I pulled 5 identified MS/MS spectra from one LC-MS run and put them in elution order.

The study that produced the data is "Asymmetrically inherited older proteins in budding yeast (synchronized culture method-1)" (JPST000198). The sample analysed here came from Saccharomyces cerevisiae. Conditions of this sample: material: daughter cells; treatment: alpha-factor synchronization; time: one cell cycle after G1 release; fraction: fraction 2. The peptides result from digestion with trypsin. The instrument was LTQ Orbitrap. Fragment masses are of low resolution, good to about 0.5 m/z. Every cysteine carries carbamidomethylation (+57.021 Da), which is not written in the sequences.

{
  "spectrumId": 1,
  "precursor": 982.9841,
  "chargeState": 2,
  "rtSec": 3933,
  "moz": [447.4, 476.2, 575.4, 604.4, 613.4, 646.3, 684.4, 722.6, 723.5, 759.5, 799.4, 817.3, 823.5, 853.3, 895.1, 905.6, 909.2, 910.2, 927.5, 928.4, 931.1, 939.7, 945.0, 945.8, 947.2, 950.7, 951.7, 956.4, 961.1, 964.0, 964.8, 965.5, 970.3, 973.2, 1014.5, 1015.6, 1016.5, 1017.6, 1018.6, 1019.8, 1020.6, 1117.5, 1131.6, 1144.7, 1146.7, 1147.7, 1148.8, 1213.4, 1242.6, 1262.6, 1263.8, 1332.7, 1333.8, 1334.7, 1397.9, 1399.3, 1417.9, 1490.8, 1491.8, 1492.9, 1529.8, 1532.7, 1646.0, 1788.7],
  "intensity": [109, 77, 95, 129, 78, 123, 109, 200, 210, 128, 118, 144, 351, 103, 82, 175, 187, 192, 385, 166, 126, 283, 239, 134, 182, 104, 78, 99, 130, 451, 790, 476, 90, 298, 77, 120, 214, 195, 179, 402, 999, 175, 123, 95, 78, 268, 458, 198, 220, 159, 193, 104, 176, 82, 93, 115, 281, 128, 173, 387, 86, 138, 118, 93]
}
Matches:
- GQATDGTADQPSILQEATR[+6.0201], 0.90
PTMs: a heavy SILAC label on R19
Calculated monoisotopic mass: 1963.9542 Da
Mass error: -0.3 ppm
Taxon: Saccharomyces cerevisiae
Measured neutral mass: 1963.954 Da
What each peak is: y6+ = 723.5; y9+ = 1020.6; y10+ = 1148.8; y11+ = 1263.8; y14+ = 1492.9; b9+ = 817.3; b13+ = 1242.6; y8-H2O+ = 905.6; y13-H2O+ = 1417.9; b7-H2O+ = 613.4; b8-H2O+ = 684.4; b9-H2O+ = 799.4; b10-H2O+ = 927.5; a11+ = 1014.5

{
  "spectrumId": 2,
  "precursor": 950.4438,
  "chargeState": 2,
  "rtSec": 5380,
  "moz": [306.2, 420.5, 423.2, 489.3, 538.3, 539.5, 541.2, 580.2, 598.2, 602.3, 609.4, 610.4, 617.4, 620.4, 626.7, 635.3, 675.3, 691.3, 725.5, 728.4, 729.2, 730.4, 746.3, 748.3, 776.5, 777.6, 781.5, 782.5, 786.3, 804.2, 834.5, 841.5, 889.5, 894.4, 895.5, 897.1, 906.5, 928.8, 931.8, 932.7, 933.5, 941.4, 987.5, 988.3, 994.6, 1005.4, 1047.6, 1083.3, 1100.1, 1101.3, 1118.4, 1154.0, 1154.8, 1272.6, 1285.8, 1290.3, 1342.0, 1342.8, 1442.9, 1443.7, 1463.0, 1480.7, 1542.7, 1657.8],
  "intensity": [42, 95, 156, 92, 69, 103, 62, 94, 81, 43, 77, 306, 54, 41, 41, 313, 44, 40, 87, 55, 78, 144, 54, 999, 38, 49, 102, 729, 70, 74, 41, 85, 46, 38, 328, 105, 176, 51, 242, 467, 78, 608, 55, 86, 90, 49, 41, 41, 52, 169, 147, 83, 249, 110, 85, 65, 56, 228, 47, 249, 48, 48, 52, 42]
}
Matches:
- QNDVTGMCVIGDALNMR[+6.0201], 0.99
PTMs: a heavy SILAC label on R17
Calculated monoisotopic mass: 1898.8744 Da
Mass error: -0.7 ppm
Taxon: Saccharomyces cerevisiae
Measured neutral mass: 1898.873 Da
What each peak is: y4+ = 539.5; y5+ = 610.4; y6+ = 725.5; y7+ = 782.5; y8+ = 895.5; y9+ = 994.6; y10+ = 1154.8; y11+ = 1285.8; y12+ = 1342.8; y13+ = 1443.7; y14+ = 1542.7; y15+ = 1657.8; b7+ = 746.3; b8+ = 906.5; b9+ = 1005.4; b10+ = 1118.4; b5-NH3+ = 541.2; b6-NH3+ = 598.2; b7-H2O+ = 728.4; b7-NH3+ = 729.2; b8-NH3+ = 889.5; b9-H2O+ = 987.5; b9-NH3+ = 988.3; b12-H2O+ = 1272.6; precursor-H2O++ = 941.4

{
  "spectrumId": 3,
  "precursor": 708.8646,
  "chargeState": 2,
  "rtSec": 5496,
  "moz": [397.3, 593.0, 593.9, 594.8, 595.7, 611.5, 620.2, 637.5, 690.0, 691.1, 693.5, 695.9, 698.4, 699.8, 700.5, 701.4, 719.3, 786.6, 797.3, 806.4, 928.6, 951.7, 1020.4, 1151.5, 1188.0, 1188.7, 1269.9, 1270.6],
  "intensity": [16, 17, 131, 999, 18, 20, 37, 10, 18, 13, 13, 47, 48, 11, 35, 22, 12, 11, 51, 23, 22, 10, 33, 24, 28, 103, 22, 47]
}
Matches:
- DIPYMVSDVMLK[+6.0201], 0.99
PTMs: a heavy SILAC label on K12
Calculated monoisotopic mass: 1415.7136 Da
Mass error: +0.7 ppm
Taxon: Saccharomyces cerevisiae
Measured neutral mass: 1415.715 Da
What each peak is: y3+ = 397.3; y5+ = 611.5; y6+ = 698.4; y7+ = 797.3; y8+ = 928.6; y10+ = 1188.7; y10++ = 594.8; b5+ = 620.2; b6+ = 719.3; b7+ = 806.4; b9+ = 1020.4; b10+ = 1151.5

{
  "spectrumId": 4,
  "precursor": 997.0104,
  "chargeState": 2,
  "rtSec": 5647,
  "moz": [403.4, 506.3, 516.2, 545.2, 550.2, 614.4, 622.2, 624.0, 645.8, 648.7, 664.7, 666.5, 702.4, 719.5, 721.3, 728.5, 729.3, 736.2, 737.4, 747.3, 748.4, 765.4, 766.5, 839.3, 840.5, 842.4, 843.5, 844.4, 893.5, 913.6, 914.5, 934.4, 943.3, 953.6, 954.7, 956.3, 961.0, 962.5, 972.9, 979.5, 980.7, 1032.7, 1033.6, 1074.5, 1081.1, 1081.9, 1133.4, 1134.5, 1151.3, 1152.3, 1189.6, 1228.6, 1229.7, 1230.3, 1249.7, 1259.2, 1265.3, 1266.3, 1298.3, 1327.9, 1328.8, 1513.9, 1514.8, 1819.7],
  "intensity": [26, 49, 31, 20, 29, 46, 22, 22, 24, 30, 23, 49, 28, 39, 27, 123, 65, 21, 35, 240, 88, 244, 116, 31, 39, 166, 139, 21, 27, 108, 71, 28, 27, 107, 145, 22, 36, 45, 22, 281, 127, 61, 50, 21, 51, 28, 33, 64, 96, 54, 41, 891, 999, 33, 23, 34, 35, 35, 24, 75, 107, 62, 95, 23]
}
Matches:
- GSDGYWVPVLANPDIVER[+6.0201], 0.90
PTMs: a heavy SILAC label on R18
Calculated monoisotopic mass: 1992.0048 Da
Mass error: +0.7 ppm
Taxon: Saccharomyces cerevisiae
Measured neutral mass: 1992.006 Da
What each peak is: y9+ = 1032.7; y11+ = 1228.6; y12+ = 1327.9; y12++ = 664.7; y13+ = 1513.9; b7+ = 765.4; b10+ = 1074.5; b7-H2O+ = 747.3; a7+ = 737.4; b7-H2O+ iso1 = 748.4; b7+ iso1 = 766.5; y9+ iso1 = 1033.6

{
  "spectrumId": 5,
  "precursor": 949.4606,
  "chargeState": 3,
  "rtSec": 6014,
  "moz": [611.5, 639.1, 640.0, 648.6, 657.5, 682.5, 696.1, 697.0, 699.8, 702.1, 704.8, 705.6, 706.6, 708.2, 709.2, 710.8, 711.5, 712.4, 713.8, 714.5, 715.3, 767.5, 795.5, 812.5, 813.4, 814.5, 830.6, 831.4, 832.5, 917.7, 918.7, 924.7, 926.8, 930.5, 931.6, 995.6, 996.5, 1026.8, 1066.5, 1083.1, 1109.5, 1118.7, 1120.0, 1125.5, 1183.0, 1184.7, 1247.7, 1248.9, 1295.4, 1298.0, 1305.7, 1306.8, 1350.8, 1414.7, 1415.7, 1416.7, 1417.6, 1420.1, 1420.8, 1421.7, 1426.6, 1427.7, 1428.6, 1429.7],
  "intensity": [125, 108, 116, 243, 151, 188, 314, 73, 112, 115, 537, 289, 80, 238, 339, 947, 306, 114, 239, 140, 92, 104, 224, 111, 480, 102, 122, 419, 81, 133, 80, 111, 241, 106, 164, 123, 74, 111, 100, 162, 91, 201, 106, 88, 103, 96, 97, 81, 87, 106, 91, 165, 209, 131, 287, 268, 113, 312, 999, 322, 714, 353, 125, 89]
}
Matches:
- FSSEHPDPVETSIPEQAAEIAEELSK[+6.0201], 0.99
PTMs: a heavy SILAC label on K26
Calculated monoisotopic mass: 2845.3601 Da
Mass error: -0.0 ppm
Taxon: Saccharomyces cerevisiae
Measured neutral mass: 2845.360 Da
What each peak is: y5+ = 611.5; y6+ = 682.5; y7+ = 795.5; y8+ = 924.7; y9+ = 995.6; y10+ = 1066.5; y13+ = 1420.8; y13++ = 710.8; y14++ = 767.5; y24++ = 1306.8; b10+ = 1125.5; b12++ = 657.5; b13+ = 1426.6; b13++ = 713.8; b17++ = 926.8; b19++ = 1026.8; b20++ = 1083.1; b21++ = 1118.7; b22++ = 1183.0; b23++ = 1247.7; y12-H2O+ = 1305.7; b13-H2O++ = 704.8; y13+ iso1 = 1421.7; b13+ iso1 = 1427.7